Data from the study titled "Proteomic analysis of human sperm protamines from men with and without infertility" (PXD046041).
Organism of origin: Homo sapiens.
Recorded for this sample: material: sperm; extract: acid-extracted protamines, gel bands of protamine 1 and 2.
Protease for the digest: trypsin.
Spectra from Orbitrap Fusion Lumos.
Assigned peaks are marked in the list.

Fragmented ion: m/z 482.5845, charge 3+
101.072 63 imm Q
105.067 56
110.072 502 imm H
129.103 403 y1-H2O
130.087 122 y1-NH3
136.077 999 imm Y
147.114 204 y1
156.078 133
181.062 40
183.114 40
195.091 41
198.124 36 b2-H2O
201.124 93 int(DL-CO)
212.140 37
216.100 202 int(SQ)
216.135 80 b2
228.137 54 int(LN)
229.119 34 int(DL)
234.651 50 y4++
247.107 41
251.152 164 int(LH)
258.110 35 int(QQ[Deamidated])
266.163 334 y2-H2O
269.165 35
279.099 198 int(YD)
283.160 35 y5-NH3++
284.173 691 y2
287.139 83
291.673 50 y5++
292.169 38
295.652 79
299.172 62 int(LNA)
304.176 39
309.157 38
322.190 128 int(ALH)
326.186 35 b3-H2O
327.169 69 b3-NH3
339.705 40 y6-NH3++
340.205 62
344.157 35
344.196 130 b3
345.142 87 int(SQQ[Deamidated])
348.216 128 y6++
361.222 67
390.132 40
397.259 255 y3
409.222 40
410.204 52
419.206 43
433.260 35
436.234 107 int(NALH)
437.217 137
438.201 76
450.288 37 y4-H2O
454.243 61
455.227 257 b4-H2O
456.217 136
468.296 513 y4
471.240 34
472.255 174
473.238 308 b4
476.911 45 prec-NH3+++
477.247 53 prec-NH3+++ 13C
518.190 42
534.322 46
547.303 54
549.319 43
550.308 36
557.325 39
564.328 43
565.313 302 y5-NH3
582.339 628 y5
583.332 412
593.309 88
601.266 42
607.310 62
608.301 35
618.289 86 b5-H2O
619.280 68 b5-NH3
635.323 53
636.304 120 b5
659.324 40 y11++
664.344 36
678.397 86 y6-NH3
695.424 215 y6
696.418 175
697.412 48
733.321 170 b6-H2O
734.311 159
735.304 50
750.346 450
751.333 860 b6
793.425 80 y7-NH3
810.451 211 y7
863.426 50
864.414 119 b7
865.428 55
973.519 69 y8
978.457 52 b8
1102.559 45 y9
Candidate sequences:
* KSQQ[Deamidated]YDLNALHK (0.98)
Mods: deamidation on Q4
Molecular formula: C63H100N18O21
Calculated monoisotopic mass: 1444.7310 Da
Bond coverage: 11 of 11
Measured neutral mass: 1444.732 Da